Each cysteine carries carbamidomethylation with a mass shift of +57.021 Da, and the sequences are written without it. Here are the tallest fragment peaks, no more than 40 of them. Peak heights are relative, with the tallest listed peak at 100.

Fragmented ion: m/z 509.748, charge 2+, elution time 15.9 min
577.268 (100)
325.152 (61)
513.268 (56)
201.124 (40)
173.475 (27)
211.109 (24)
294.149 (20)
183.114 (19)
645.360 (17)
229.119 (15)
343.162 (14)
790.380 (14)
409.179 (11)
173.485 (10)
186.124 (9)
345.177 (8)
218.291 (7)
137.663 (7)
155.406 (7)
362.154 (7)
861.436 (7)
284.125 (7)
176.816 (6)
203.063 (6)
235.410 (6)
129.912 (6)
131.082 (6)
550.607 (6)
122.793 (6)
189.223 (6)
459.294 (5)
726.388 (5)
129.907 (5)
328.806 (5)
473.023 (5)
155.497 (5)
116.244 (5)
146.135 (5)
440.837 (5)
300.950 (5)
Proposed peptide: EVNVPADM[+15.9949]K
Confidence in the match: secure
Modified residues: oxidation on M8; Molecular formula: C42H71N11O16S; Calculated monoisotopic mass: 1017.4801 Da; Share of listed intensity explained: 63%; From protein: Heterodisulfide reductase, iron-sulfur-binding subunit, putative (DVU_0849, Q72DT0); Protein positions: 612-620; Neutral mass: 1017.481 Da; Order not fixed by the main ion series: E1-V2, P5-A6, M8-K9
Marked peaks:
577.268 (100) (y5)
325.152 (61) (b3-H2O)
513.268 (56) (y5-CH4SO)
201.124 (40) (a2)
173.475 (27) (?)
211.109 (24) (b2-H2O)
294.149 (20) (y2)
183.114 (19) (?)
645.360 (17) (?)
229.119 (15) (b2)
343.162 (14) (b3)
790.380 (14) (y7)
409.179 (11) (y3)
173.485 (10) (?)
186.124 (9) (?)
345.177 (8) (y3-CH4SO)
218.291 (7) (?)
137.663 (7) (?)
155.406 (7) (?)
362.154 (7) (?)
861.436 (7) (?)
284.125 (7) (int. PAD)
176.816 (6) (?)
203.063 (6) (?)
235.410 (6) (?)
129.912 (6) (?)
131.082 (6) (?)
550.607 (6) (?)
122.793 (6) (?)
189.223 (6) (?)
459.294 (5) (?)
726.388 (5) (?)
129.907 (5) (?)
328.806 (5) (?)
473.023 (5) (?)
155.497 (5) (?)
116.244 (5) (?)
146.135 (5) (?)
440.837 (5) (?)
300.950 (5) (?)

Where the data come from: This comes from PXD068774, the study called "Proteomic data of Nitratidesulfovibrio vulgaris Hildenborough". Sample organism: Nitratidesulfovibrio vulgaris str. Hildenborough. Cell pellets freeze-thaw lysed, deoxycholate, DTT/IAA, in-solution trypsin digestion, BSA spike, C18 ziptip desalting; nanoLC C18 120-min gradient, Orbitrap Fusion positive mode, CID MS2 in ion trap, label-free. Recorded for this sample: strain: Hildenborough DSM 644; material: whole cell pellet; treatment: no sulfamethoxazole; dose: 0 µM; medium: hydrogen, acetate, sulfate; time: day 31, late stationary phase; extract: tryptic digest of crude extract. Peptides were generated by digestion with trypsin. Acquired on Orbitrap Fusion with HCD.